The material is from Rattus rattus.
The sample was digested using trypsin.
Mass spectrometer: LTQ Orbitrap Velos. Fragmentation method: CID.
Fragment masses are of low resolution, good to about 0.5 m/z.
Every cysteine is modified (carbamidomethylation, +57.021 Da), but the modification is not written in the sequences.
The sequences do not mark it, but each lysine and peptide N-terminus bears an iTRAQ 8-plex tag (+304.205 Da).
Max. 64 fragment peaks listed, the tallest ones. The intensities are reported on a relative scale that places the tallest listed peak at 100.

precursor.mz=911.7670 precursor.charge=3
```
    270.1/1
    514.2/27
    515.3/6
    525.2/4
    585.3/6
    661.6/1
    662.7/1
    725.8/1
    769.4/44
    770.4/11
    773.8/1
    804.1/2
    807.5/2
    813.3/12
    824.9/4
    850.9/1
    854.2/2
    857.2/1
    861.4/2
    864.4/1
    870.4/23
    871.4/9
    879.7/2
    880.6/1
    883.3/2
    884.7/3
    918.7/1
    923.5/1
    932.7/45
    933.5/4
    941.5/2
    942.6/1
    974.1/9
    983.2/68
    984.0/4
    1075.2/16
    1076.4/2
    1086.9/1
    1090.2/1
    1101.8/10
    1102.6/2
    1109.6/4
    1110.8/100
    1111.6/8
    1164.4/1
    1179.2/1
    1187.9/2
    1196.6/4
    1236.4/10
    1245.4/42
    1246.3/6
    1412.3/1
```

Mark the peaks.
mz,ion
514.2,y(5)
515.3,y(5) isotope
585.3,y(6)
769.4,y(8)
770.4,y(8) isotope
804.1,b(12)-H2O^2+
813.3,b(12)^2+
870.4,y(9)
871.4,y(9) isotope
932.7,b(15)^2+
941.5,y(10)
942.6,y(10) isotope
974.1,b(16)-H2O^2+
983.2,b(16)^2+
1075.2,b(18)^2+
1101.8,b(19)-H2O^2+
1109.6,y(12)
1110.8,b(19)^2+
1196.6,y(13)
1236.4,b(22)-H2O^2+
1245.4,b(22)^2+

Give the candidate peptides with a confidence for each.
YQEGPQRGTSESPAATPSAPGDPE
Confidence: firm
Lower-ranked matches: none found

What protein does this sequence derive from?
Coiled-coil domain containing 92B (Ccdc92b, A0A8I6AFF9, Rattus norvegicus), residues 275 to 298; the same sequence is also encoded elsewhere (other genes: 1).